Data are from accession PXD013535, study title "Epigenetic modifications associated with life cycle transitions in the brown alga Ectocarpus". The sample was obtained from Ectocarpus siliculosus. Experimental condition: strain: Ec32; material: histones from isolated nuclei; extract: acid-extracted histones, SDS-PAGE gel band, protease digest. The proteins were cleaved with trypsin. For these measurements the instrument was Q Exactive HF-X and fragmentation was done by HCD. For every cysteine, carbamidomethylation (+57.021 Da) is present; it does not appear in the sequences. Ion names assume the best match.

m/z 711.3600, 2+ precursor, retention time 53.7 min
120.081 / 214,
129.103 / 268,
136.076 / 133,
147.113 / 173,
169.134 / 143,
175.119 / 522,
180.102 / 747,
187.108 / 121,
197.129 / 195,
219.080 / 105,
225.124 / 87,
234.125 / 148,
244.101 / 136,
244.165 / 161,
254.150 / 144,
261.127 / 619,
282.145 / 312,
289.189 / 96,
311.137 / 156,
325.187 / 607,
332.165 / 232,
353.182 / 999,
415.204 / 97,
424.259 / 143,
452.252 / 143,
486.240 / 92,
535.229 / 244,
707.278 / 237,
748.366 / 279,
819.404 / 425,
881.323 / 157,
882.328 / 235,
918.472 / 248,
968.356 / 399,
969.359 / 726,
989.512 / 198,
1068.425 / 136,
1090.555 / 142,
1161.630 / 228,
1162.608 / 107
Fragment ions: 147.11 = y1, 289.19 = y3, 748.37 = y8, 819.40 = y9, 918.47 = y10, 989.51 = y11, 1090.56 = y12, 261.13 = b2, 332.17 = b3, 129.10 = y1-H2O, 197.13 = b2-CH4SO, 415.20 = b4-H2O, 486.24 = b5-H2O
Peptide matches:
1. LM(ox)ATAVAGAAMEAAK (0.99)
Modifications: oxidation on M2
Error: +0.0 ppm
Intensity explained: 29%
From protein: EF-hand domain-containing protein (Esi_0178_0041, D7FNB9)
Order taken from the database: L1-M2, G8-E12